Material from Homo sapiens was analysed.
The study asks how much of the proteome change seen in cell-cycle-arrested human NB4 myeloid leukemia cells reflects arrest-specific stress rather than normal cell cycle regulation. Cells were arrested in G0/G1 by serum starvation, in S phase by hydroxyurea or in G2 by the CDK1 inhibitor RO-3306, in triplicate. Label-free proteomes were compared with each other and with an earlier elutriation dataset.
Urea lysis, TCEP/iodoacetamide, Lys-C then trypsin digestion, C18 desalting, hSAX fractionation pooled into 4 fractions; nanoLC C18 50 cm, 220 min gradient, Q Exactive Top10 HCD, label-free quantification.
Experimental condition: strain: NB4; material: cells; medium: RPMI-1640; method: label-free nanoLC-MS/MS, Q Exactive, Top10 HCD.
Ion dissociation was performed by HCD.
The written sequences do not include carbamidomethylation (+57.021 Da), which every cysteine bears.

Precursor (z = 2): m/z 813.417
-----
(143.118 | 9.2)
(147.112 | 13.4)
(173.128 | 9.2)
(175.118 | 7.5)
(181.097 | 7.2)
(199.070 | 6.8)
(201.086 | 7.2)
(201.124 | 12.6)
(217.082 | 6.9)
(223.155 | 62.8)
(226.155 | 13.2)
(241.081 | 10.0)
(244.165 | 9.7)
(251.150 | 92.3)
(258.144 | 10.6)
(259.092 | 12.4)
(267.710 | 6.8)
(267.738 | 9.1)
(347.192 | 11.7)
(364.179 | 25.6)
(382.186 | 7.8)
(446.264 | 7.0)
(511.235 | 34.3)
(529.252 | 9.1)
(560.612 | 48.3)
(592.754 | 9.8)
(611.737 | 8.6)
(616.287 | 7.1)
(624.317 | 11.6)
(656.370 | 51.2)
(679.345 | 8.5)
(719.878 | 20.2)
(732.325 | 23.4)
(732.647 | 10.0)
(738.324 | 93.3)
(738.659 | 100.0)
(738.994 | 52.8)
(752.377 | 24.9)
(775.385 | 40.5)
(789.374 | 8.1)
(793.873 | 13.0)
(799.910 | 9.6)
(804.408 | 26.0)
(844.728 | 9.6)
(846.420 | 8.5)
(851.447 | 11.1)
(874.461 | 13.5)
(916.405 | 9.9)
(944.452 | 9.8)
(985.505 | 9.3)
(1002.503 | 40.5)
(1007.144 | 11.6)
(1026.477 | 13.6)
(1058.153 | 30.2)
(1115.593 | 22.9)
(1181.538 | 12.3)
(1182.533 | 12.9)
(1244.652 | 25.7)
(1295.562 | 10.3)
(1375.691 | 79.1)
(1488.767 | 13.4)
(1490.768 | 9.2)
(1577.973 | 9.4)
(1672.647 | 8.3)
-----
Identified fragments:
y1: 147.11
y3: 347.19
y4: 446.26
y8: 775.39
y9: 874.46
y10: 1002.50
y11: 1115.59
y12: 1244.65
y13: 1375.69
y14: 1488.77
b2: 251.15
b3: 382.19
b4: 511.24
b5: 624.32
b6: 752.38
b7: 851.45
y2-H2O: 258.14
y10-NH3: 985.51
y13-H2O++: 679.35
b3-H2O: 364.18
a2: 223.16
precursor-H2O++: 804.41
TV-CO internal: 173.13
AE internal: 201.09
TV internal: 201.12
Peptide: HLMEIQVNGGTVAEK
Match probability: 99%
Mods: none
Elemental formula: C69H116N20O23S
Theoretical neutral mass: 1624.8243 Da
Matched intensity: 46%
Bond coverage: 10 of 14
Protein's organism: Homo sapiens
Observed mass: 1624.819 Da